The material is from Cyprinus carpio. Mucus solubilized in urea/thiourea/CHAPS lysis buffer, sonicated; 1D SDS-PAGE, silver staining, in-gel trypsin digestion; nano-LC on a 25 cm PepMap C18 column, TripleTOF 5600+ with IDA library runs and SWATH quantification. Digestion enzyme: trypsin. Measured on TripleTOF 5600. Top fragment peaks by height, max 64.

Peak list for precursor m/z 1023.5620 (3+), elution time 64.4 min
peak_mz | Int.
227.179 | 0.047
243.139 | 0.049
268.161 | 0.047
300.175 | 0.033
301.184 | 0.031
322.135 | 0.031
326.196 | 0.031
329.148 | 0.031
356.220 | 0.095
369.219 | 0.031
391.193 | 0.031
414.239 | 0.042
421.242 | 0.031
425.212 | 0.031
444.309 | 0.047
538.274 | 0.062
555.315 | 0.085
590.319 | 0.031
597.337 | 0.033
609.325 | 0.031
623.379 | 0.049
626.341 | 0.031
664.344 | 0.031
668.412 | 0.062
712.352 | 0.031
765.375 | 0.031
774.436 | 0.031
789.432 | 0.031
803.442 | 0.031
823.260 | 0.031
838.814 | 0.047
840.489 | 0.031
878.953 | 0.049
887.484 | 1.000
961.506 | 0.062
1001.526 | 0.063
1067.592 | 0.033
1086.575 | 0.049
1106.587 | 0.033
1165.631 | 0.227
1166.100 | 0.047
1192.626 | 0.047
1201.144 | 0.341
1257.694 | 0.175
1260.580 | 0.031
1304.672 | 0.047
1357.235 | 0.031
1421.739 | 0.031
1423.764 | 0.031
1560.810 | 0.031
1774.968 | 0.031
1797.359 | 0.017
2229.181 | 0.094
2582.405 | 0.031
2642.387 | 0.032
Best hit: LLEAQIATGGIIDPVHSHRVPVEVAYQR
Est. probability: 90%
Modifications: none
Formula: C137H222N40O40
Matched intensity: 71%
Bonds covered: 13 of 27
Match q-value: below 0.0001
Measured neutral mass: 3067.664 Da
Residues the ladder does not order: G10-I11, I12-D13, P14-V15, H16-V20, P21-V22, E23-R28
Assigned peaks: [(765.38, "y(6)"), (961.51, "y(8)"), (789.43, "y(13)++"), (887.48, "y(15)++"), (1001.53, "y(17)++"), (1086.58, "y(19)++"), (2229.18, "y(20)"), (1165.63, "y(21)++"), (1201.14, "y(22)++"), (1257.69, "y(23)++"), (2642.39, "y(24)"), (1357.24, "y(25)++"), (1421.74, "y(26)++"), (227.18, "b(2)"), (356.22, "b(3)"), (555.32, "b(5)"), (840.49, "b(8)"), (1067.59, "b(11)"), (1423.76, "y(12)-NH3"), (1560.81, "y(13)-NH3"), (878.95, "y(15)-NH3++"), (1106.59, "y(20)-NH3++"), (1192.63, "y(22)-NH3++"), (329.15, "int. EAQ"), (414.24, "int. QIAT")]